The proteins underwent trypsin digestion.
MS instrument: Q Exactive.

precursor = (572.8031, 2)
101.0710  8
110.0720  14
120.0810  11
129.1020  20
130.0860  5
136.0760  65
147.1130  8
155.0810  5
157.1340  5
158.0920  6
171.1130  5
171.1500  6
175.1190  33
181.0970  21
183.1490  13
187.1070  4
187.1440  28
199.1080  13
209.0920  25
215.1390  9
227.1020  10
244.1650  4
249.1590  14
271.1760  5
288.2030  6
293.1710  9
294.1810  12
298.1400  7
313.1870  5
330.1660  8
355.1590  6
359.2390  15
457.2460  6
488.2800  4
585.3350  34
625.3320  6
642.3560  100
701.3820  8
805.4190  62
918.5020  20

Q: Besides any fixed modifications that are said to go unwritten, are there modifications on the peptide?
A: None to report.

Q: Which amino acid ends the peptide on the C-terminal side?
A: The residue is arginine (R).

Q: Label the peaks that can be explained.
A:
175.1190	y1
288.2030	y2
359.2390	y3
488.2800	y4
585.3350	y5
293.1710	y5 2+
642.3560	y6
805.4190	y7
918.5020	y8
227.1020	b2
158.0920	y1-NH3
271.1760	y2-NH3
625.3320	y6-NH3
209.0920	b2-H2O
199.1080	a2
155.0810	int(GP)
298.1400	int(PEA)
355.1590	int(GPEA)
136.0760	imm Y

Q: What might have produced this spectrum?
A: EPIYGPEAIR
Conf.: 99%

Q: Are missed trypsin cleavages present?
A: There are none.

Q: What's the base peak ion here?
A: Peak at m/z 642.3560, assigned y6: the last 6 residues (GPEAIR), charge 1+.

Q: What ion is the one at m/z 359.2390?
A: The peak at m/z 359.2390 is y3: the last 3 residues (AIR), charge 1+.

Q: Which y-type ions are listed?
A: y1, y2, y3, y4, y5, y6, y7 and y8.